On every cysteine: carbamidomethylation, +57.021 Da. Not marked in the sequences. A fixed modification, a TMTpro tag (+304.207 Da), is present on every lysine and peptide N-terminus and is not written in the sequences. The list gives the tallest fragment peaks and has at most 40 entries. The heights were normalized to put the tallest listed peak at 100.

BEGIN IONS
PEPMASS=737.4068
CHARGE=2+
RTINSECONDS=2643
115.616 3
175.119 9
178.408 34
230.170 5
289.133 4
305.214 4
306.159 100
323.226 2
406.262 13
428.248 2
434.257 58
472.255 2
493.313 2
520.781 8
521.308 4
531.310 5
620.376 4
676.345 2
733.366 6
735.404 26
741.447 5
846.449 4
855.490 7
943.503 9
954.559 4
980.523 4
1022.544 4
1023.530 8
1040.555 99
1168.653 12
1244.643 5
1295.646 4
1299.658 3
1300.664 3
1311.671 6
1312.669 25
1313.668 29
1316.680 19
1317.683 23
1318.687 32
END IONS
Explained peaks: y(1) +R = 175.12 | y(2) +M = 306.16 | y(6) = 676.35 | y(7) +G = 733.37 | y(8) +L = 846.45 | y(9) +P = 943.50 | y(9) 2+ = 472.26 | y(10) +P = 1040.56 | y(10) 2+ = 520.78 | b(1) +E = 434.26 | b(2) +P = 531.31 | b(4) +PL = 741.45 | b(6) +GG = 855.49 | b(7) +V = 954.56 | b(9) +VD = 1168.65 | y(2)-NH3 = 289.13 | y(10)-H2O = 1022.54 | y(10)-NH3 = 1023.53 | a(1) = 406.26 | int(PPLGGV) = 521.31 | tag ion = 305.21
Candidates:
1) EPPLGGVVDMR, 99%
Molecular formula: C58[13C]7H109N15[15N]2O19S; Theoretical neutral mass: 1472.7982 Da; Error: +0.6 ppm; Share of listed intensity explained: 62%; Backbone bonds with an ion: 9 of 10; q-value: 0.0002; Protein match: SHC-transforming protein 1 (SHC1, P29353); Protein positions: 357-367; Protein's organism: Homo sapiens

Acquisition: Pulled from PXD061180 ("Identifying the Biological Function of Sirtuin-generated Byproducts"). The sample was sourced from Homo sapiens. Recorded for this sample: strain: HCT116; material: cell lysate; extract: soluble fraction after 48-58 °C heat gradient; multiplexed treatments: water control, O-acetyl-ADP-ribose, ADP-ribose, nicotinamide, NAD, AMP (1 mM each). The enzyme used for digestion was trypsin. Instrument used: Orbitrap Fusion Lumos. Fragmentation used: HCD.